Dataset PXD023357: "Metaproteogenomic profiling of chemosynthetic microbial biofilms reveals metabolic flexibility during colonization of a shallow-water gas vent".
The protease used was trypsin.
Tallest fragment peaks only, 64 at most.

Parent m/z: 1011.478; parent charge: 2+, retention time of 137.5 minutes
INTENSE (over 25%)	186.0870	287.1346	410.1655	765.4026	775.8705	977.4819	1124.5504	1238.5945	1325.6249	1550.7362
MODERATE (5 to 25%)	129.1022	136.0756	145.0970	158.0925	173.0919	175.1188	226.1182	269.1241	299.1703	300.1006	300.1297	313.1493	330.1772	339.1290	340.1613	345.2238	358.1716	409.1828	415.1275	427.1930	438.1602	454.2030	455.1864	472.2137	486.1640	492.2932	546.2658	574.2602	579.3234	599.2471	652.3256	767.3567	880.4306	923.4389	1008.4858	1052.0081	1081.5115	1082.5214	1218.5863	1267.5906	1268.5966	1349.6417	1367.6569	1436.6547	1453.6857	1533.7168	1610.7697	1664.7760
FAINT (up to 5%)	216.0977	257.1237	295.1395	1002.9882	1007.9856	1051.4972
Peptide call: TANANPQSNFPDWSFGLR
Confidence: 0.99
Formula: C90H128N26O28 | Explained intensity: 75% | Precursor neutral mass: 2020.941 Da
Ion assignments: 175.1188 -> y1; 345.2238 -> y3; 492.2932 -> y4; 579.3234 -> y5; 765.4026 -> y6; 880.4306 -> y7; 977.4819 -> y8; 1124.5504 -> y9; 1238.5945 -> y10; 1325.6249 -> y11; 1453.6857 -> y12; 1550.7362 -> y13; 775.8705 -> y13++; 1664.7760 -> y14; 173.0919 -> b2; 287.1346 -> b3; 358.1716 -> b4; 472.2137 -> b5; 158.0925 -> y1-NH3; 1436.6547 -> y12-NH3; 1533.7168 -> y13-NH3; 767.3567 -> y13-NH3++; 269.1241 -> b3-H2O; 340.1613 -> b4-H2O; 454.2030 -> b5-H2O; 455.1864 -> b5-NH3; 145.0970 -> a2; 330.1772 -> a4; 186.0870 -> int AN; 216.0977 -> int QS; 226.1182 -> int PQ; 257.1237 -> int ANA; 295.1395 -> int PQS-H2O; 300.1297 -> int NAN; 313.1493 -> int PQS; 427.1930 -> int NPQS; 574.2602 -> int PQSNF